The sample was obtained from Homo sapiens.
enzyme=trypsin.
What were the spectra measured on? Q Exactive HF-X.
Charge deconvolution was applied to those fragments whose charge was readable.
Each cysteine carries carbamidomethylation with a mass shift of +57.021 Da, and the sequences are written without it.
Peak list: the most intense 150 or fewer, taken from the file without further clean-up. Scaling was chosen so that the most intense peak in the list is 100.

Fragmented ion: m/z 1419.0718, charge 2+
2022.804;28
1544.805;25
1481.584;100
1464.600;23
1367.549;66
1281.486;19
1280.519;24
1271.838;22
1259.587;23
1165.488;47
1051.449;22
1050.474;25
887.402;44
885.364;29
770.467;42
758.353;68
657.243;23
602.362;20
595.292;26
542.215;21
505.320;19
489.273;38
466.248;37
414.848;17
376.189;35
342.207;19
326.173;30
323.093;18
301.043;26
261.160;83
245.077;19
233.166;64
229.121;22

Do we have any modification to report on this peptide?
Yes, the peptide bears phosphorylation on T7 and a SILAC label on K23.

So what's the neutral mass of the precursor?
The calculation (m/z − 1.00728) × 2 returns 2836.129 Da.

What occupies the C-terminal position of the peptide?
That is lysine (K).

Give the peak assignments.
mz,ion
229.121,int LD
233.166,a2
245.077,int ED
261.160,b2
342.207,int LDL
376.189,int FLD
466.248,y4
489.273,b4
595.292,y5
602.362,b5
758.353,y6
887.402,y7
1050.474,y8
1165.488,y9
1280.519,y10
1367.549,y11
1481.584,y12
2022.804,y17-H3PO4

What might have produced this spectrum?
IFLDLDT(ph)DDDLNSDDYEYEDEAK(+4) [98%]

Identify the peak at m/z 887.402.
The peak at m/z 887.402 comes from y7, that is, the last 7 residues (EYEDEAK), charge 1+.

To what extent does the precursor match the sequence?
m/z calculated: 1419.0730. Resulting error: -0.8 ppm.

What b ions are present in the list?
b2, b4 and b5.